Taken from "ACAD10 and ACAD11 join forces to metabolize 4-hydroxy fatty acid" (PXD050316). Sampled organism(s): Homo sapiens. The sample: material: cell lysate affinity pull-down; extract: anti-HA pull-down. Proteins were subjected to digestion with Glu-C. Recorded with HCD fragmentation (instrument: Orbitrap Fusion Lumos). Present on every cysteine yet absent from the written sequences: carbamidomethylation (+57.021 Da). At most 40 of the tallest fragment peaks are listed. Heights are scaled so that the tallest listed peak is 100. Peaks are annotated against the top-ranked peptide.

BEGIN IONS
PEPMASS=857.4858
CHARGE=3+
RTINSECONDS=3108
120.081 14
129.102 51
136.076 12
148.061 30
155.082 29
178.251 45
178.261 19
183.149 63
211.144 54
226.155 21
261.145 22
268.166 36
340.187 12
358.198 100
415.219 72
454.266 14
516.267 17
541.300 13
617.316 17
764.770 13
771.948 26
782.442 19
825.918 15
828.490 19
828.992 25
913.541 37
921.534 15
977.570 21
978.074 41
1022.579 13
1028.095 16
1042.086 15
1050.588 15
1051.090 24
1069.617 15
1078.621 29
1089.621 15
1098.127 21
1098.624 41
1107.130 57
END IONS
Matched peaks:
y1 +E	148.061
y2 +L	261.145
y3 +P	358.198
y4 +G	415.219
y5 +T	516.267
y6 +T	617.316
b2 +IP	211.144
b4 +KD	454.266
b5 +S	541.300
b7 +LQ	782.442
b13++	771.948
b14++ +L	828.490
b16++ +GI	913.541
b17++ +Q	977.570
b18++ +T	1028.095
b19++ +T	1078.621
b20++ +G	1107.130
y3-H2O	340.187
y19-NH3++	1050.588
b19-H2O++	1069.617
b20-H2O++	1098.127
b20-NH3++	1098.624
a2	183.149
internal GP	155.082
internal PK	226.155
internal GPL	268.166
immonium Y	136.076
b14++ isotope	828.992
b17++ isotope	978.074
y19-NH3++ isotope	1051.090
Plausible peptides:
  IPKDSLQKYLKDLLGIQTTGPLE, probability 99%
Molecular formula: C117H196N28O36 | Monoisotopic mass: 2569.4367 Da | Mass error: -0.4 ppm | Backbone bonds with an ion: 13 of 22 | Source protein: Acyl-CoA dehydrogenase family member 10 (ACAD10, Q6JQN1) | Organism: Homo sapiens | Precursor neutral mass: 2569.436 Da | Residues the ladder does not order: I1-P2, K3-D4, L6-Q7, K8-L13, G15-I16